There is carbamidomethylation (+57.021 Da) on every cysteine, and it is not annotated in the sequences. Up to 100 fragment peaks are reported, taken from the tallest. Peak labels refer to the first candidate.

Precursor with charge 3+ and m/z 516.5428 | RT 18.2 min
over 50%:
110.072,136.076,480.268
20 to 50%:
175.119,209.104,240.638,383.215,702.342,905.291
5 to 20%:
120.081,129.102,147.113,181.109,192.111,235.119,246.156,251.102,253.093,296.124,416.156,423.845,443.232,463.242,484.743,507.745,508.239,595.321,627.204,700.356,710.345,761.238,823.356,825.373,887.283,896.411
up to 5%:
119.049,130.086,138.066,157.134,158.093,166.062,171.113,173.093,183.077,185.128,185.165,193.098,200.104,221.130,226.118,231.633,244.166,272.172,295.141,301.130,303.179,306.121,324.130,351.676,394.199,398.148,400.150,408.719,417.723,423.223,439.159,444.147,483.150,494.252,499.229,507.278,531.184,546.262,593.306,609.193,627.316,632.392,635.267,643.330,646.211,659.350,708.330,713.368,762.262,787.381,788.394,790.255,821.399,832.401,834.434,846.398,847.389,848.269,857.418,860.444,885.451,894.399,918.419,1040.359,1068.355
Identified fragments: y1 +R = 175.119, y2 +A = 246.156, y3 +H = 383.215, y3^2 = 192.111, y4 +P = 480.268, y4^2 = 240.638, y5 +Y = 643.330, y6 +G = 700.356, y7 +S = 787.381, y7^2 = 394.199, y11^2 = 635.267, y11^3 = 423.845, b3 +DYH = 416.156, b4 +D = 531.184, b5 +D = 646.211, b6 +D = 761.238, b7 +S = 848.269, b8 +G = 905.291, b9 +Y = 1068.355, y1-17 = 158.093, y4-17 = 463.242, b3-18 = 398.148, b8-18 = 887.283, b8-18^2 = 444.147, a2 = 251.102, a9 = 1040.359, int. HA-28 = 181.109, int. HA = 209.104, int. PH = 235.119, int. HD = 253.093, int. YH = 301.130, int. HDDD = 483.150, immonium H = 110.072, immonium Y = 136.076
Plausible peptides:
1. DYHDDDSGYPHAR	0.99
PTMs: none
Formula: C65H86N20O25
Error: -0.5 ppm
Bonds covered: 11 of 12
Order taken from the database: D1-Y2

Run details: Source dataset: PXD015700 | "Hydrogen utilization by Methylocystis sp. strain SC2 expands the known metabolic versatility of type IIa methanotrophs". The sample was taken from Methylocystis hydrogenophila. Conditions of this sample: strain: SC2; material: cells. Cleavage enzyme: trypsin. Instrument of acquisition: Q Exactive.